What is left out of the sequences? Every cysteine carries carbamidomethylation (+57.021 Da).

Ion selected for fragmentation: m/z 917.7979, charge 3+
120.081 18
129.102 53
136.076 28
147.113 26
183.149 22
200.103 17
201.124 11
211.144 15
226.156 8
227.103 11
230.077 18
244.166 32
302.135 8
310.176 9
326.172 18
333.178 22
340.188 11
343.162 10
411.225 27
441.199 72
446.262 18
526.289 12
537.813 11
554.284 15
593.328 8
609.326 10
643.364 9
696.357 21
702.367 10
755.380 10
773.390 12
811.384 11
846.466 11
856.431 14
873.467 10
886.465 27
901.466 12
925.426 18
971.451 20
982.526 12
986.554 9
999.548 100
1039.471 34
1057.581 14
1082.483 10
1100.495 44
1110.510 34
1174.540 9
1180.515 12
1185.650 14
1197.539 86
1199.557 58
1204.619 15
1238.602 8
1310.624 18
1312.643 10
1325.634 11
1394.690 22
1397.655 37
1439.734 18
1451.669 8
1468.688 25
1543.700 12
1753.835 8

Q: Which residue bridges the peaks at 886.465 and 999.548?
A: Peak-to-peak difference 113.083; matches leucine or isoleucine (L/I), residue mass 113.084.

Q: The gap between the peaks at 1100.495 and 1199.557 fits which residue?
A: A residue mass of 99.068, that of valine (V), matches the observed gap of 99.062.

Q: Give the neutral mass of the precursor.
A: 2750.372 Da; that is (m/z − 1.00728) times 3.

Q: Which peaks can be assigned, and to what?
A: 147.113 y1, 310.176 y2, 411.225 y3, 755.380 y6, 856.431 y7, 971.451 y8, 1100.495 y9, 1199.557 y10, 1312.643 y11, 773.390 b7, 886.465 b8, 999.548 b9, 1439.734 b13, 129.102 y1-H2O, 1082.483 y9-H2O, 982.526 b9-NH3, 326.172 int. PID, 441.199 int. PIDD, 554.284 int. PIDDI, 136.076 imm Y

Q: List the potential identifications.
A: TKVNQSDLIPIDDIVEDTCAITYK
Chance of being right: 0.99

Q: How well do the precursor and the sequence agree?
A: From the calculated m/z, 917.7968, an error of +1.3 ppm follows.